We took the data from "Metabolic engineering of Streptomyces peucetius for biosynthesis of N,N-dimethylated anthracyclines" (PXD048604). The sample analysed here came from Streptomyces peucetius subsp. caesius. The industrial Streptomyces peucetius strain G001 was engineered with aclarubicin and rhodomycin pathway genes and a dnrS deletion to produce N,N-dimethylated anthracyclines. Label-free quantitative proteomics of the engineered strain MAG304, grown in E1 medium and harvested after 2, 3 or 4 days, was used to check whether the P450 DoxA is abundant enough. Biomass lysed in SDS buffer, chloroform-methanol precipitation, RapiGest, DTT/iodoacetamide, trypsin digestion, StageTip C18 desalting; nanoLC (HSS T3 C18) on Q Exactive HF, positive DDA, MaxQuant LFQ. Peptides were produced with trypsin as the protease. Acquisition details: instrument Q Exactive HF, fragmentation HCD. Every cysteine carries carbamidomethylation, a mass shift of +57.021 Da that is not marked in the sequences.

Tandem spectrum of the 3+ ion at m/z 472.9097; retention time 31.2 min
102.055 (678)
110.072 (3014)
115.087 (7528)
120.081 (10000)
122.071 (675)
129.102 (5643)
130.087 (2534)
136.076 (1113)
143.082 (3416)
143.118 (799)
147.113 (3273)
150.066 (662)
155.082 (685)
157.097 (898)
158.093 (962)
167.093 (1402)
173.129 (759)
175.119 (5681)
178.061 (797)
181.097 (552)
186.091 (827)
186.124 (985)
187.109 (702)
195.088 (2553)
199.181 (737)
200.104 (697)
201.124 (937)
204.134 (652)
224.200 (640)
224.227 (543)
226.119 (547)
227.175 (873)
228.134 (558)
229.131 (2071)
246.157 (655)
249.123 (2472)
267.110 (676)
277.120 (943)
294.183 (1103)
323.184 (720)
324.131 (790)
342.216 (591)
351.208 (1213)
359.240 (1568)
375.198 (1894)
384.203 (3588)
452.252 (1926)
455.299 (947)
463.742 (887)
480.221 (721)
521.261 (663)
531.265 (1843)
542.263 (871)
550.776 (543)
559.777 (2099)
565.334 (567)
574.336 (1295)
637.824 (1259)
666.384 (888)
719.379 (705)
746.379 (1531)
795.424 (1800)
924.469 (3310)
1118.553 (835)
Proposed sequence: AAGVGHEETLTGFK
Probability: 99%
Other contenders: none
Modified residues: none
Formula: C62H97N17O21
Calculated monoisotopic mass: 1415.7045 Da
Precursor error: +2.0 ppm
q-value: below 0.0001
Neutral mass: 1415.707 Da
Residues whose order the peaks leave open: none
Assigned peaks: 147.113 -> y1 | 294.183 -> y2 | 351.208 -> y3 | 452.252 -> y4 | 565.334 -> y5 | 666.384 -> y6 | 795.424 -> y7 | 924.469 -> y8 | 531.265 -> y9++ | 1118.553 -> y10 | 559.777 -> y10++ | 637.824 -> y12++ | 143.082 -> b2 | 200.104 -> b3 | 129.102 -> y1-H2O | 130.087 -> y1-NH3 | 550.776 -> y10-H2O++ | 115.087 -> a2 | 157.097 -> internal-GV | 167.093 -> internal-GH-CO | 195.088 -> internal-GH | 228.134 -> internal-AGV | 267.110 -> internal-HE | 324.131 -> internal-GHE | 102.055 -> E immonium | 110.072 -> H immonium | 120.081 -> F immonium